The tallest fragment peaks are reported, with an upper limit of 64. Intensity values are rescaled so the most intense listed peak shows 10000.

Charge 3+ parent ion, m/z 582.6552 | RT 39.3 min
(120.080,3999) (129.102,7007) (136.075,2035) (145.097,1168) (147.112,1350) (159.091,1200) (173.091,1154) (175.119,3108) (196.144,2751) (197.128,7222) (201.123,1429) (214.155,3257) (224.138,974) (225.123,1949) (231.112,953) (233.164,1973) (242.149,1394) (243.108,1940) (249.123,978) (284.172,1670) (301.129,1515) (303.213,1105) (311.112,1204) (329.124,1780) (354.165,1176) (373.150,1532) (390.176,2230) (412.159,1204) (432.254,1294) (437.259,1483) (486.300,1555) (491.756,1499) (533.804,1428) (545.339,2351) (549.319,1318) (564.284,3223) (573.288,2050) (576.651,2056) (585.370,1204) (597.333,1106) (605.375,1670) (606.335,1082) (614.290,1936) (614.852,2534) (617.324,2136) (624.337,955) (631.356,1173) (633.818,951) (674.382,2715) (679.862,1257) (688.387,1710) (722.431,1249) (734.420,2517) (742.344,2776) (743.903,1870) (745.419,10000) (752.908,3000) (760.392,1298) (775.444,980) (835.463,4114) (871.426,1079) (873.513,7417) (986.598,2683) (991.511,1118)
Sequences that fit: {"QLEFNQIKAEIERK": "99%"}
Mods: none; Error: -2.0 ppm; Order not fixed by the main ion series: Q1-L2, N5-Q6
Peak identities: F immonium 120.080 | y(1)-H2O+ 129.102 | y(1)+ 147.112 | a(2)+ 214.155 | b(2)-H2O+ 224.138 | b(2)-NH3+ 225.123 | b(2)+ 242.149 | int. NQ 243.108 | y(2)+ 303.213 | b(3)-NH3+ 354.165 | int. FNQ 390.176 | y(3)+ 432.254 | y(7)++ 437.259 | y(4)+ 545.339 | y(9)-NH3++ 549.319 | precursor-H2O+++ 576.651 | y(10)-NH3++ 606.335 | b(5)-H2O+ 614.290 | y(10)++ 614.852 | y(5)+ 674.382 | y(11)++ 688.387 | b(6)-H2O+ 742.344 | y(12)-H2O++ 743.903 | y(6)+ 745.419 | y(12)++ 752.908 | y(7)+ 873.513 | y(8)+ 986.598

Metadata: Organism: Homo sapiens. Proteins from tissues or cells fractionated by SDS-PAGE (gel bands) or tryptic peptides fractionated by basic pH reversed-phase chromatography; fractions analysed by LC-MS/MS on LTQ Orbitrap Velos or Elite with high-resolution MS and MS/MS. Recorded for this sample: clinical group: histologically normal; time: fetal; material: heart; extract: basic reversed-phase peptide fractionation; method: basic reversed-phase fractionation, LTQ Orbitrap Elite; fraction: 02. The method of fragmentation was HCD.